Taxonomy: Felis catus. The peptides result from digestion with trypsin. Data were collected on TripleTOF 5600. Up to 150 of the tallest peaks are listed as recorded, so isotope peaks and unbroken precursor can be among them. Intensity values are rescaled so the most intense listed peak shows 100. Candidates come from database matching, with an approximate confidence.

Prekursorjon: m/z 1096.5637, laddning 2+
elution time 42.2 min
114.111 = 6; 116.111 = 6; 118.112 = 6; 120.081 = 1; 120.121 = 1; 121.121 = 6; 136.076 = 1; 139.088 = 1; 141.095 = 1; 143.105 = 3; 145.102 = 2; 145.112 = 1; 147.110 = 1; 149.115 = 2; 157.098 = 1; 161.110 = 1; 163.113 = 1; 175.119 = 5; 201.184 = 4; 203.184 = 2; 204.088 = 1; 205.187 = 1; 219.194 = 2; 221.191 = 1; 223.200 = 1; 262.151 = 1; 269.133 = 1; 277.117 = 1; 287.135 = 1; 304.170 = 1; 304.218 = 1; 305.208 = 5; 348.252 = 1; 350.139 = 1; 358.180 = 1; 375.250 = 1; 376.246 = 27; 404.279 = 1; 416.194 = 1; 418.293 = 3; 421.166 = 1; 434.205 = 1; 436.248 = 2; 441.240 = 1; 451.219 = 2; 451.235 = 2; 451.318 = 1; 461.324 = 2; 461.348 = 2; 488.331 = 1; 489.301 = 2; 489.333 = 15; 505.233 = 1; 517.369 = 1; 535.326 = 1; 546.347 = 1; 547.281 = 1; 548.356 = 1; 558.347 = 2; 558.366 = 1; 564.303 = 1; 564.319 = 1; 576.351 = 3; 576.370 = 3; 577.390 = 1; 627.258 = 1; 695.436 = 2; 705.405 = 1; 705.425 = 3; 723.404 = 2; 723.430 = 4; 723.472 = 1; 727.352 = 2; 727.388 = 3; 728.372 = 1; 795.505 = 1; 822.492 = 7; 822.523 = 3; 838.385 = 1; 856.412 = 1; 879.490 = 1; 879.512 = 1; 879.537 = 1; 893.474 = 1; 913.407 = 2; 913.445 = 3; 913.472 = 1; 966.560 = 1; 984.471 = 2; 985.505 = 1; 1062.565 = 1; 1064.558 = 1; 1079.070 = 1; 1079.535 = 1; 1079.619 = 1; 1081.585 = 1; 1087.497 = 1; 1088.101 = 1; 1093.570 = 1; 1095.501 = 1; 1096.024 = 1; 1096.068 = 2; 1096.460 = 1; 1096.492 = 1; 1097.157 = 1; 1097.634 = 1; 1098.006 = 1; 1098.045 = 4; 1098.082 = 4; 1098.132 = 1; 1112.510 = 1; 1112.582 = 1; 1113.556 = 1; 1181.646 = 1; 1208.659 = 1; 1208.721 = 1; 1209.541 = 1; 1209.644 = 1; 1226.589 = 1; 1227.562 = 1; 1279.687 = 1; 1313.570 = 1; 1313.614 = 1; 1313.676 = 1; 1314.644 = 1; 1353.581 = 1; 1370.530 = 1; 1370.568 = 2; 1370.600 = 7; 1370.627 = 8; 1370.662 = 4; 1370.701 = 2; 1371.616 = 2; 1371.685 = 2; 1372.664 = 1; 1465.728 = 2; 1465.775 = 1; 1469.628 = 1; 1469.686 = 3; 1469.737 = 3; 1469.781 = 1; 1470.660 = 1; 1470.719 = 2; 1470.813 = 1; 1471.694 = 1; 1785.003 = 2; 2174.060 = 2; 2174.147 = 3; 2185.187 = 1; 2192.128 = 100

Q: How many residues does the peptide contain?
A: 17 amino acid residues.

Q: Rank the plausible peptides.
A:
  [+304.2054]-AISFVGSNQAGEYIFER: 99%

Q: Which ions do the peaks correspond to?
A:
114.111 tag reporter
116.111 tag reporter
118.112 tag reporter
120.121 tag reporter
121.121 tag reporter
136.076 Y immonium
175.119 y1
287.135 y2-NH3
348.252 a1
376.246 b1
434.205 y3-NH3
451.235 y3
461.348 a2
489.333 b2
547.281 y4-NH3
558.347 b3-H2O
564.319 y4
576.370 b3
695.436 a4
705.425 b4-H2O
723.430 b4
727.388 y5
822.492 b5
856.412 y6
879.512 b6
913.445 y7
966.560 b7
984.471 y8
1208.659 b9
1209.541 y10-NH3
1226.589 y10
1279.687 b10
1313.614 y11
1353.581 y12-NH3
1370.627 y12
1465.775 b12
1469.686 y13
2192.128 prec

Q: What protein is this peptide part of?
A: methylmalonate-semialdehyde dehydrogenase (CoA acylating) (ALDH6A1, A0ABI8AAA9), residues 291 to 307.

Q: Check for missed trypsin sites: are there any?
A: It has none.

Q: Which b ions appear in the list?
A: b1, b2, b3, b4, b5, b6, b7, b9, b10 and b12.

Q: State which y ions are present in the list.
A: y1, y3, y4, y5, y6, y7, y8, y10, y11, y12 and y13.